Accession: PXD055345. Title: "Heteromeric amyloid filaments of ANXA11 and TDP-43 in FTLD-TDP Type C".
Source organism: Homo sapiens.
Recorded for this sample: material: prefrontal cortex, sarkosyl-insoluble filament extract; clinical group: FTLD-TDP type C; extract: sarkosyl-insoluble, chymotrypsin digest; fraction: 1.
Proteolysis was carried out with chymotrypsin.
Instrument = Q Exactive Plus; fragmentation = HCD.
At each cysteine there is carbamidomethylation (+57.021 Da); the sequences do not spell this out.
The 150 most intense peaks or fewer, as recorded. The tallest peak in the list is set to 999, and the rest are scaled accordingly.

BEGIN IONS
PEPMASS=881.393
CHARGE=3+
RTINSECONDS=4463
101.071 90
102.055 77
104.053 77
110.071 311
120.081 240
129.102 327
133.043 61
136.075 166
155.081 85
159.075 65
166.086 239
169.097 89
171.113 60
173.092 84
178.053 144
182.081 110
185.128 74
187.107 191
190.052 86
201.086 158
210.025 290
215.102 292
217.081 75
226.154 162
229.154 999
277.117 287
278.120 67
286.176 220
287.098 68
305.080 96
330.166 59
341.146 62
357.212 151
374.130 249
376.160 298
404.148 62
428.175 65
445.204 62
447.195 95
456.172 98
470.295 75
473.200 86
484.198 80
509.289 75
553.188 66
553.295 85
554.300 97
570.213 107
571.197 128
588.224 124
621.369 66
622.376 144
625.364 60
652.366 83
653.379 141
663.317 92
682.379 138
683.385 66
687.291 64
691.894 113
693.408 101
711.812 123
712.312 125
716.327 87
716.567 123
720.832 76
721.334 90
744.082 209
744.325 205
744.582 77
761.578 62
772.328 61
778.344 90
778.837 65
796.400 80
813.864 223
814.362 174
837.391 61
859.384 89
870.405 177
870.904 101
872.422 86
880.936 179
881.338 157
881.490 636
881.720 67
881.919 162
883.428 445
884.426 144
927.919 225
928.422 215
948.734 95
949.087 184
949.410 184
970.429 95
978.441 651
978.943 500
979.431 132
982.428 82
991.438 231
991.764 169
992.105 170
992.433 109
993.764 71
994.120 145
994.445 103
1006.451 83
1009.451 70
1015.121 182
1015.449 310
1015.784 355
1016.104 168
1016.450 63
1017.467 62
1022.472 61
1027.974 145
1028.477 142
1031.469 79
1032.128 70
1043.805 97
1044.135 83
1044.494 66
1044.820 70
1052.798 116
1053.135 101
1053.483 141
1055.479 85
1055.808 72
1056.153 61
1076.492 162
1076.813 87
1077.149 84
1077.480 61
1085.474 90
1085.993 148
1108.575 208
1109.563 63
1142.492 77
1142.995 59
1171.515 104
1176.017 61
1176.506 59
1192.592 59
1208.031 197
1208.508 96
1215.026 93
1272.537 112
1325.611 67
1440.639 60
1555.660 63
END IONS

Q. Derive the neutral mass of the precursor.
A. 2641.157 Da, the result of (m/z minus 1.00728) times 3.

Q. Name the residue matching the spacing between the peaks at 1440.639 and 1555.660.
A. The spacing of 115.021 matches aspartate (D), whose residue mass is 115.027.

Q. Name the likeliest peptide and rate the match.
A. VDSGNDVTDIADDGCPKPPEIAHGY
Reliability: near certain

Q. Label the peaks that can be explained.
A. imm(E) 102.055, imm(H) 110.071, imm(C(cam)) 133.043, imm(Y) 136.075, y1 182.081, a2 187.107, b2 215.102, int(GND) 287.098, int(TDI) 330.166, b4-18 341.146, int(DSGN) 374.130, y3 376.160, a5 445.204, y4 447.195, b5-17 456.172, b5 473.200, b6-18 570.213, b6-17 571.197, b6 588.224, y12^2 663.317, b7 687.291, y13-17^2 712.312, y13^2 720.832, y13^2 13C 721.334, y14^2 778.344, y15^2 813.864, y15^2 13C 814.362, y16^2 870.405, y16^2 13C 870.904, y8 883.428, y8 13C 884.426, y17^2 927.919, y17^2 13C 928.422, y18^2 978.441, y18^2 13C 978.943, y19^2 1027.974, y19^2 13C 1028.477, y20-18^2 1076.492, y20^2 1085.474, y10 1108.575, y12 1325.611, y13 1440.639, y14 1555.660

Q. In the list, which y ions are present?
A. y1, y3, y4, y8, y10, y12, y13, y14, y15, y16, y17, y18, y19 and y20.

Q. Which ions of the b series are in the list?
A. b2, b5, b6 and b7.

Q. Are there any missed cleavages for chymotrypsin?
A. No, none.

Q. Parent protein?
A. Haptoglobin (HP, P00738), residues 19 to 43.